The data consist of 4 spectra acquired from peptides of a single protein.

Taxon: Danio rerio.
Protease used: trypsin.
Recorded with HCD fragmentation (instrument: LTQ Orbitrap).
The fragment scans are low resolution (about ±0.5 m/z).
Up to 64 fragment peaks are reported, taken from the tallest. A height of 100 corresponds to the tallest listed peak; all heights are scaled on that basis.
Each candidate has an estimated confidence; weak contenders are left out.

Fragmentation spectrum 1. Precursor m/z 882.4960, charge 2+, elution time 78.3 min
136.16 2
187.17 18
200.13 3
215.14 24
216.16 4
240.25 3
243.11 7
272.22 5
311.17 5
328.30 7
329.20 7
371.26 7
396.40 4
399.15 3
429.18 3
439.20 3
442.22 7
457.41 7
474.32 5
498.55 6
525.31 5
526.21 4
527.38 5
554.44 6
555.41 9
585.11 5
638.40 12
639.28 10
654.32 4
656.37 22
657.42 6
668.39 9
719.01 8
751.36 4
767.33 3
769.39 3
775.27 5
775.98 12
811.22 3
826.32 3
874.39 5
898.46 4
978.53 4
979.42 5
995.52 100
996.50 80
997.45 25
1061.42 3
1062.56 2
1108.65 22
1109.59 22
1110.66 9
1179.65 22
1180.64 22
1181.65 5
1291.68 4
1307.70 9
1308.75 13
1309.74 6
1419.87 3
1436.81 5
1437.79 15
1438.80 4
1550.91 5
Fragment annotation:
y2 272.22
y5 554.44
y6 668.39
y7 767.33
y8 898.46
y9 995.52
y10 1108.65
y11 1179.65
y12 1307.70
y12²⁺ 654.32
y13 1436.81
y13²⁺ 719.01
b2 215.14
b3 328.30
b4 457.41
b6 656.37
b7 769.39
y9-NH3 978.53
b3-NH3 311.17
b4-H2O 439.20
b6-H2O 638.40
b7-H2O 751.36
a2 187.17
a4 429.18
b6 iso1 657.42
y9 iso1 996.50
Ranked matches:
1. TIIEQALPMVNGPKPR, 0.99

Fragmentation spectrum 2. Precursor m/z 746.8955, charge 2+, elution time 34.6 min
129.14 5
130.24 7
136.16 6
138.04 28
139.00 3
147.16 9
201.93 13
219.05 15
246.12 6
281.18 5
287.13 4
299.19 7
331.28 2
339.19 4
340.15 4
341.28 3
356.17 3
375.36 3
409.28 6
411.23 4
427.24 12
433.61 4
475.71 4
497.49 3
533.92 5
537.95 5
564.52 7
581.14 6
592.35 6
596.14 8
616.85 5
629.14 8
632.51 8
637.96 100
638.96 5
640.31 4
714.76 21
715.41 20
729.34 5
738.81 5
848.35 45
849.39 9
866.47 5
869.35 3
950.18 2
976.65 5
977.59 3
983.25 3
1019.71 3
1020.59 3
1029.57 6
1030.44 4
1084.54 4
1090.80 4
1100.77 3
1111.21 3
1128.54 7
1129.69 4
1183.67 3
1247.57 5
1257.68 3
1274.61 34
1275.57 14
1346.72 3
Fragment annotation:
y1 147.16
y2 246.12
y3 409.28
y8 848.35
y9 976.65
y12 1274.61
y12²⁺ 637.96
b2 219.05
b11 1084.54
b12 1247.57
b13 1346.72
y1-H2O 129.14
y12-NH3 1257.68
b2-NH3 201.93
Imm-Y 136.16
y8 iso1 849.39
y9 iso1 977.59
y12 iso1 1275.57
Ranked matches:
1. AM[+15.9949]PSNKPLASAYVK, 0.99

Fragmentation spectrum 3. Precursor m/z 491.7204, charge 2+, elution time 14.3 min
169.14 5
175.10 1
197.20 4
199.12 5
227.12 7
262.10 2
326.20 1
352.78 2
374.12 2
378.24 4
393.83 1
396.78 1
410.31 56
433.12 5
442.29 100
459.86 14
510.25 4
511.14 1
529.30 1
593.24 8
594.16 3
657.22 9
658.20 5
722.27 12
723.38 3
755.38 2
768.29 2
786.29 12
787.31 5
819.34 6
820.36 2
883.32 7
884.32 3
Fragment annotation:
y1 175.10
y2 262.10
y4 510.25
y5 657.22
y6 786.29
y7 883.32
y7²⁺ 442.29
b2 197.20
y6-H2O 768.29
y7-H2O²⁺ 433.12
a2 169.14
y4 iso1 511.14
y6 iso1 787.31
y7 iso1 884.32
Ranked matches:
1. VPEM[+15.9949]TM[+15.9949]SR, 0.99

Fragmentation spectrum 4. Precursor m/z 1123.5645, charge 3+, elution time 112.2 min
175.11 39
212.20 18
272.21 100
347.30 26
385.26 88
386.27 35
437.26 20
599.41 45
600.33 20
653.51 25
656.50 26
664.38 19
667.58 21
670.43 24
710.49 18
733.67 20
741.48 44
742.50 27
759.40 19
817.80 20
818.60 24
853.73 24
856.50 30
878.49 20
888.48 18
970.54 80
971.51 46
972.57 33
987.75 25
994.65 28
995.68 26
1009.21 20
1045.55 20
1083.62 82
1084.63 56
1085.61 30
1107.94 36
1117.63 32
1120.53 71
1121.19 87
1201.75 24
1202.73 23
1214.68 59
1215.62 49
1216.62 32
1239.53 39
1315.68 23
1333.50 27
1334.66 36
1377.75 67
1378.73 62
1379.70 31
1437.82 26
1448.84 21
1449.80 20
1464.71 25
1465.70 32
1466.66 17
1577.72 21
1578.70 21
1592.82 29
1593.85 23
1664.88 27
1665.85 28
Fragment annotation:
y1 175.11
y2 272.21
y3 385.26
y5 599.41
y6 670.43
y7 741.48
y8 856.50
y9 970.54
y10 1083.62
y11 1214.68
y12 1377.75
y13 1448.84
y15 1592.82
b3 347.30
b11²⁺ 667.58
b12 1464.71
b13 1577.72
b14²⁺ 817.80
b15²⁺ 853.73
y6-NH3 653.51
precursor-H2O³⁺ 1117.63
y5 iso1 600.33
y7 iso1 742.50
y9 iso1 971.51
y10 iso1 1084.63
y11 iso1 1215.62
y12 iso1 1378.73
y13 iso1 1449.80
b13 iso1 1578.70
y15 iso1 1593.85
Ranked matches:
1. AFQLDFYHTPLMIGAAGSAYMINDAATILPR, 0.99

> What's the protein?
Vitellogenin 2 (vtg2, Q1MTC4).